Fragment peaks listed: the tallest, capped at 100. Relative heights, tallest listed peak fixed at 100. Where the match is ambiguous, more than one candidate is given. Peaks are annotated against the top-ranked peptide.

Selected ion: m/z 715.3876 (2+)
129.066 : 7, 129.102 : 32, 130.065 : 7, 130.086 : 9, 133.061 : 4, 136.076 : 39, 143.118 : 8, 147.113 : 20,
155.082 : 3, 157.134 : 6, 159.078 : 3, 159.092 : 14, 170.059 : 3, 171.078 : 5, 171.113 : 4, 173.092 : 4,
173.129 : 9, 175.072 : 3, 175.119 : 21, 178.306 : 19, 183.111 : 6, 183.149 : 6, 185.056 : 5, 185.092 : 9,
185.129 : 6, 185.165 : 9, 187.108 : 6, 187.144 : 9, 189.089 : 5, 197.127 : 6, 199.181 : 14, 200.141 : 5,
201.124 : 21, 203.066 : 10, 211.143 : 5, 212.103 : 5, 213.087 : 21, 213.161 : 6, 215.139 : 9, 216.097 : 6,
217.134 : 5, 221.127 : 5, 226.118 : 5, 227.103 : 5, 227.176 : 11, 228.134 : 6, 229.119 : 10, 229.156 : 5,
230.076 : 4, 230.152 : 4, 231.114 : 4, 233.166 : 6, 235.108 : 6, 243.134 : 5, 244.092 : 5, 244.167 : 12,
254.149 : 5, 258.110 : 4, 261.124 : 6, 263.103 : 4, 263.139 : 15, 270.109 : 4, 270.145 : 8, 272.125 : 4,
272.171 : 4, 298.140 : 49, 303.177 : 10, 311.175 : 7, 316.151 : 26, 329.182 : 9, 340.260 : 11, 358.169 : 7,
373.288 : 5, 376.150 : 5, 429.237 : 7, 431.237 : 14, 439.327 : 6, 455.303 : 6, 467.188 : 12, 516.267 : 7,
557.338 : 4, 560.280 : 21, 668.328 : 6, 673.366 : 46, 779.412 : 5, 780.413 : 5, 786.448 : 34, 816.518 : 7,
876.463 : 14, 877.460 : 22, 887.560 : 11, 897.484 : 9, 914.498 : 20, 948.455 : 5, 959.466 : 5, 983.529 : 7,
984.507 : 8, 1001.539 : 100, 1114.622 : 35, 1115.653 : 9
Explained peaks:
175.119 → y1 +R
303.177 → y3 +GA
431.237 → y4 +Q
560.280 → y5 +E
673.366 → y6 +L
786.448 → y7 +I
914.498 → y8 +Q
1001.539 → y9 +S
1114.622 → y10 +L
203.066 → b2 +N[+0.9840]S
316.151 → b3 +L
429.237 → b4 +L
516.267 → b5 +S
897.484 → y8-NH3
983.529 → y9-H2O
984.507 → y9-NH3
185.056 → b2-H2O
298.140 → b3-H2O
175.072 → a2
311.175 → int(LSQ-H2O)
329.182 → int(LSQ)
Leading candidate: N[+0.9840]SLLSQILEQGAR [very strong, 99%]
Mods: deamidation on N1
Monoisotopic mass: 1428.7573 Da
Error: +2.4 ppm
Share of listed intensity explained: 41%
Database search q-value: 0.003

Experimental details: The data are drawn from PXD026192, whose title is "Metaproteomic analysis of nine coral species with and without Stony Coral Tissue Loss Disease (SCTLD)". Sample conditions: organism: Pseudodiploria clivosa; material: coral nubbin (tissue with skeleton). The proteins underwent trypsin digestion. Instrument | Orbitrap Fusion Lumos.